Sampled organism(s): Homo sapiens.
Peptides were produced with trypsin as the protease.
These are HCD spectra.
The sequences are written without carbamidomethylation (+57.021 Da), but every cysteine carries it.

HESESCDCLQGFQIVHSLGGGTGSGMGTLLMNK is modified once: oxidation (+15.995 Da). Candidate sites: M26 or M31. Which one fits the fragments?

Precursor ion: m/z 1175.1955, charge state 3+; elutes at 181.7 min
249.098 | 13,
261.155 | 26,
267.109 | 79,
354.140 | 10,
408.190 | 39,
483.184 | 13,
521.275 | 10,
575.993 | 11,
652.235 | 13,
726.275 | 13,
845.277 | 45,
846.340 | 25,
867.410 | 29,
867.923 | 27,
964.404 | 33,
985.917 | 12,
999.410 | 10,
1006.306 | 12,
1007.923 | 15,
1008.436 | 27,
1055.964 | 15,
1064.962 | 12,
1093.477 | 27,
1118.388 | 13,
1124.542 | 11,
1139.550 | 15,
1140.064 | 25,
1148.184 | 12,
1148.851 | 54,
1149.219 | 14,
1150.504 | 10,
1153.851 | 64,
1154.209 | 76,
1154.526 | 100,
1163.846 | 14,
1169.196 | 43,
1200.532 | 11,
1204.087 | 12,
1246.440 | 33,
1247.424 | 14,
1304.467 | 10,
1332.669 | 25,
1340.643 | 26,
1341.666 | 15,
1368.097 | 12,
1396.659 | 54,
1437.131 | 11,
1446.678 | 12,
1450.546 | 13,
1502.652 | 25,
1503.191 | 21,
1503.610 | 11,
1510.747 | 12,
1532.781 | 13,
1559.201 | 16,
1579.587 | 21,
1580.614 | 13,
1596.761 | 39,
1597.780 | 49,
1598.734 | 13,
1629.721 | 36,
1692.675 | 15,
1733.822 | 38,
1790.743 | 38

The modification is placed on M31, which gives HESESCDCLQGFQIVHSLGGGTGSGMGTLLM[Oxidation]NK. y3 at 408.190 and y4 at 521.275 can be explained by M31 but not by M26.

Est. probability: 99%
Explained peaks: 261.155: y2 | 408.190: y3 | 521.275: y4 | 1124.542: y11 | 1396.659: y15 | 1596.761: y17 | 1733.822: y18 | 867.410: y18^2 | 1139.550: y23^2 | 267.109: b2 | 354.140: b3 | 483.184: b4 | 845.277: b7 | 1118.388: b9 | 1246.440: b10 | 652.235: b11^2 | 1450.546: b12 | 846.340: b14^2 | 1790.743: b15 | 964.404: b16^2 | 1007.923: b17^2 | 1200.532: b22^2 | 1532.781: y17-CH4SO | 249.098: b2-H2O | 999.410: b17-NH3^2 | 1055.964: b18-NH3^2 | 1169.196: precursor-H2O^3